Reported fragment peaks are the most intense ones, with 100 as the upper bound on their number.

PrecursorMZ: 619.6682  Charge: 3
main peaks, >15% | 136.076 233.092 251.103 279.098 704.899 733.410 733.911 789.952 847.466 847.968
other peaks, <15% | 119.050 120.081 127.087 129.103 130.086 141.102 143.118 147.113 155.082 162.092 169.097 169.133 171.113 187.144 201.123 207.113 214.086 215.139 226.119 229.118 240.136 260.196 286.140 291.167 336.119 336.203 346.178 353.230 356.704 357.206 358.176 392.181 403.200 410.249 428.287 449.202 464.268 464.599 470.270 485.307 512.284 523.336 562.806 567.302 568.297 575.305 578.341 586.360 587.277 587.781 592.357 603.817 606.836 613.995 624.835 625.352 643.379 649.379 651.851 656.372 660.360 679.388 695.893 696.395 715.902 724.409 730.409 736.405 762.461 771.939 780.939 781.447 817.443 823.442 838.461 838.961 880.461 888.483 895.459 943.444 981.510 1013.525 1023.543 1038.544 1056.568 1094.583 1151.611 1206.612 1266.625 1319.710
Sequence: YDLGPVRPAASSGTGPALK, probability 99%
Modifications: none; Calculated monoisotopic mass: 1855.9792 Da; Precursor error: +1.9 ppm; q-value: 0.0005; Precursor neutral mass: 1855.983 Da; Residues whose order the peaks leave open: P8-A9, P16-A17
What each peak is: 127.087: int. GP-CO, 129.103: y1-H2O, 130.086: y1-NH3, 136.076: imm Y, 141.102: int. PA-CO, 143.118: int. LG-CO, 147.113: y1, 155.082: int. GP, 169.097: int. PA, 171.113: int. LG, 201.123: int. DL-CO, 226.119: int. GPA, 229.118: int. DL, 240.136: int. PAA, 251.103: a2, 260.196: y2, 279.098: b2, 286.140: int. DLG, 353.230: int. PVR, 356.704: y8-H2O^2, 392.181: b3, 410.249: int. GPVR, 428.287: y4, 449.202: b4, 485.307: y5, 586.360: y6, 592.357: int. PVRPAA, 606.836: y13^2, 613.995: precursor-NH3^3, 643.379: y7, 656.372: y14^2, 695.893: y15-H2O^2, 696.395: y15-H2O^2 M+1, 704.899: y15^2, 724.409: y16-H2O^2, 730.409: y8, 733.410: y16^2, 733.911: y16^2 M+1, 780.939: y17-H2O^2, 781.447: y17-H2O^2 M+1, 789.952: y17^2, 817.443: y9, 838.461: y18-H2O^2, 838.961: y18-H2O^2 M+1, 847.466: y18^2, 847.968: y18^2 M+1, 880.461: b8-H2O, 888.483: y10, 1056.568: y12

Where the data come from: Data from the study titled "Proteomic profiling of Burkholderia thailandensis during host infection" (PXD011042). The study's record names Homo sapiens and Burkholderia thailandensis. Recorded for this sample: extract: total lysate (input); fraction: gel band 9. The protein sample was treated with trypsin for digestion. Spectra were acquired on Q Exactive.